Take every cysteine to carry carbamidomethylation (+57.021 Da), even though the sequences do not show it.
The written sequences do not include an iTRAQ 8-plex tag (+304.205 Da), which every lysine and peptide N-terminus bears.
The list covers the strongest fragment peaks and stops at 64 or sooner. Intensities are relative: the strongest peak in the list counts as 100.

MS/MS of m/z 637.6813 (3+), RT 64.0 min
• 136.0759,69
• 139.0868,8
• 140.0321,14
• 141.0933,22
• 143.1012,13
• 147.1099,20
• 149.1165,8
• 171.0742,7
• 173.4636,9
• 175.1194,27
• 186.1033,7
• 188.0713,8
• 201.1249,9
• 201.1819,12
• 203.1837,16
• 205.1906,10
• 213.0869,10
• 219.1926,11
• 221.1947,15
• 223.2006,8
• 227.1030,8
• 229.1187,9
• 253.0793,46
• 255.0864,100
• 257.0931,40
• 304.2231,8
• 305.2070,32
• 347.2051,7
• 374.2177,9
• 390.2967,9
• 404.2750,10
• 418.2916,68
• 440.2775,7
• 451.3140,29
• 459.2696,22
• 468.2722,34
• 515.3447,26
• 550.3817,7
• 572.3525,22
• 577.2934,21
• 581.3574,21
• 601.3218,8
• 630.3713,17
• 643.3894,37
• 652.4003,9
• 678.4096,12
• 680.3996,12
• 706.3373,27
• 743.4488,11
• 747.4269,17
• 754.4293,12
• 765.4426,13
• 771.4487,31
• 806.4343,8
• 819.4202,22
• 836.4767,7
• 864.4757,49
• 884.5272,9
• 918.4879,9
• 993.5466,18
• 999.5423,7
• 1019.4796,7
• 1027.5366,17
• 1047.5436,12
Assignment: YLGPEYLQAIANVR
How sure: 0.90
Chemical formula: C81[13C]7H139N22[15N]O24 | Theoretical neutral mass: 1910.0569 Da | Precursor error: -18.2 ppm | Share of listed intensity explained: 31% | Cleavages seen: 9 of 13 | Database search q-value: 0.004 | Neutral mass: 1910.022 Da | Order not fixed by the main ion series: G3-E5, A11-V13
Peaks accounted for:
• 136.0759,69 Imm-Y
• 139.0868,8 n/a
• 140.0321,14 n/a
• 141.0933,22 n/a
• 143.1012,13 n/a
• 147.1099,20 n/a
• 149.1165,8 n/a
• 171.0742,7 n/a
• 173.4636,9 n/a
• 175.1194,27 y1
• 186.1033,7 y3-17^2
• 188.0713,8 n/a
• 201.1249,9 n/a
• 201.1819,12 n/a
• 203.1837,16 n/a
• 205.1906,10 n/a
• 213.0869,10 n/a
• 219.1926,11 n/a
• 221.1947,15 n/a
• 223.2006,8 n/a
• 227.1030,8 n/a
• 229.1187,9 n/a
• 253.0793,46 n/a
• 255.0864,100 n/a
• 257.0931,40 n/a
• 304.2231,8 n/a
• 305.2070,32 n/a
• 347.2051,7 n/a
• 374.2177,9 n/a
• 390.2967,9 n/a
• 404.2750,10 n/a
• 418.2916,68 n/a
• 440.2775,7 a1
• 451.3140,29 n/a
• 459.2696,22 y4
• 468.2722,34 b1
• 515.3447,26 n/a
• 550.3817,7 n/a
• 572.3525,22 y5
• 577.2934,21 n/a
• 581.3574,21 b2
• 601.3218,8 n/a
• 630.3713,17 n/a
• 643.3894,37 y6
• 652.4003,9 n/a
• 678.4096,12 n/a
• 680.3996,12 n/a
• 706.3373,27 n/a
• 743.4488,11 n/a
• 747.4269,17 n/a
• 754.4293,12 y7-17
• 765.4426,13 n/a
• 771.4487,31 y7
• 806.4343,8 n/a
• 819.4202,22 n/a
• 836.4767,7 a5
• 864.4757,49 b5
• 884.5272,9 y8
• 918.4879,9 n/a
• 993.5466,18 n/a
• 999.5423,7 a6
• 1019.4796,7 n/a
• 1027.5366,17 b6
• 1047.5436,12 n/a
Likely interfering peptide: PLYSVEVIETETAR, 3+, precursor 637.68. Ions: 347.2051 y3 | 577.2934 y5 | 678.4096 b3 | 706.3373 y6 | 765.4426 b4 | 819.4202 y7 | 918.4879 y8

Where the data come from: Sample origin: Sus scrofa domesticus. Sample conditions: run type: fraction series; strain: Duroc x Landrace x Large White crossbred; material: longissimus dorsi skeletal muscle; multiplexed diets: control (1.31% lysine), lysine deficiency (0.83% lysine), lysine rescue, pooled reference; fraction: 12. Protease for the digest: trypsin. Recorded with HCD fragmentation (instrument: Orbitrap Fusion).